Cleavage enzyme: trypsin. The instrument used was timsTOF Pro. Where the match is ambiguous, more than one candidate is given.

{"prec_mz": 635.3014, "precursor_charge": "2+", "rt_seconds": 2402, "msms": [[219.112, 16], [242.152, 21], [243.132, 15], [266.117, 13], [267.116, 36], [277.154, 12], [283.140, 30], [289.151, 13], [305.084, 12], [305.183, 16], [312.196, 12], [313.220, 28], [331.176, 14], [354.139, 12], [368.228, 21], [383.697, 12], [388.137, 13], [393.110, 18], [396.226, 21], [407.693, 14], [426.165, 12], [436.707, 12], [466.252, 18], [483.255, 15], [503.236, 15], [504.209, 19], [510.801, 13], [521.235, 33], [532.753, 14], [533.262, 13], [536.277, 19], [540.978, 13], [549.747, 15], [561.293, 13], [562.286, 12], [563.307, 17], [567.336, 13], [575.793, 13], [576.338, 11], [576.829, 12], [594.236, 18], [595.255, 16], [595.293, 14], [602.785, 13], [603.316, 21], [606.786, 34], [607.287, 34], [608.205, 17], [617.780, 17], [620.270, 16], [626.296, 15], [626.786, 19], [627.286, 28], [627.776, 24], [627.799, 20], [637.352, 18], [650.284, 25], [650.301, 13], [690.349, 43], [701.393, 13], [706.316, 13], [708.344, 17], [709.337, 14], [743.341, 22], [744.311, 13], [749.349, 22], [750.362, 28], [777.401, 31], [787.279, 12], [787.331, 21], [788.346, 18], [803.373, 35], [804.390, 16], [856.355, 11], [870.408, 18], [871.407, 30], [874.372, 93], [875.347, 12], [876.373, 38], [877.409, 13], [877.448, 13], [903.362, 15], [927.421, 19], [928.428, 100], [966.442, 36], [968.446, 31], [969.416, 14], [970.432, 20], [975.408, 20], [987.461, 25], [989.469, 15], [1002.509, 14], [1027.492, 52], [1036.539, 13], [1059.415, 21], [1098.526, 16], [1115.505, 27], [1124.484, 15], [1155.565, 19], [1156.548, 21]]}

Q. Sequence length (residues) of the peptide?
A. Length: 11 residues.

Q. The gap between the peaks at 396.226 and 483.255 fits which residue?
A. The separation is 87.029, consistent with serine (S) at residue mass 87.032.

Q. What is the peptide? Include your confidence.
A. GPQISHEQMDK 99%

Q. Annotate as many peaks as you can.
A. y4 = 521.235, y5 = 650.284, y6 = 787.331, y7 = 874.372, y8 = 987.461, y9 = 1115.505, y10(2+) = 606.786, b3 = 283.140, b4 = 396.226, b5 = 483.255, b7 = 749.349, b8 = 877.409, y4-18 = 503.236, y4-17 = 504.209, y7-18 = 856.355, y8-17 = 970.432, y9-17(2+) = 549.747, b3-17 = 266.117, a4 = 368.228, precursor-18(2+) = 626.296, precursor-17(2+) = 626.786, int. SHE = 354.139, y10(2+) M+1 = 607.287, precursor-17(2+) M+1 = 627.286

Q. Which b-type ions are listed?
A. b3, b4, b5, b7 and b8.

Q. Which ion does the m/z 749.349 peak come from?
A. The m/z 749.349 peak is b7, meaning the first 7 residues (GPQISHE), charge 1+.

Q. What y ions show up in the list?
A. y4, y5, y6, y7, y8, y9 and y10.

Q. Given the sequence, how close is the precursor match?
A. Referenced to the computed m/z of 635.2982, the error is +5.0 ppm.